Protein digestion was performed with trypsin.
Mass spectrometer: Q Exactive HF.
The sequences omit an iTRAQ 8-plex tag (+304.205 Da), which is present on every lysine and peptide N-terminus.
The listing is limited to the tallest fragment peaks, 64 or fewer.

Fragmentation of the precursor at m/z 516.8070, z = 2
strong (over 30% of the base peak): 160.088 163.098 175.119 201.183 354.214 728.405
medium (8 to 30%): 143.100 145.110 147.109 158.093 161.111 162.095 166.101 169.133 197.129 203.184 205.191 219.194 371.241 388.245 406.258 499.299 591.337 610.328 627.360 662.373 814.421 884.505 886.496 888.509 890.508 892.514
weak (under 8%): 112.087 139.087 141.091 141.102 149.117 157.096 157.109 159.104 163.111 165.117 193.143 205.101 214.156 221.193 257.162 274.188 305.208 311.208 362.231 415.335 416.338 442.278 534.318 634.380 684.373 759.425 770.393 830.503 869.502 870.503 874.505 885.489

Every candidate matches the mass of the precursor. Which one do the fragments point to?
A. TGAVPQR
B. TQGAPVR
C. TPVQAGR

B
Looking at matched b and y ions, we get 5 for A, 11 for B and 3 for C.

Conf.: 0.99
Peak labels: 175.12: y1 | 274.19: y2 | 371.24: y3 | 442.28: y4 | 499.30: y5 | 627.36: y6 | 406.26: b1 | 534.32: b2 | 591.34: b3 | 662.37: b4 | 759.43: b5 | 157.11: y1-H2O | 158.09: y1-NH3 | 257.16: y2-NH3 | 354.21: y3-NH3 | 610.33: y6-NH3 | 634.38: a4 | 112.09: immonium R-NH3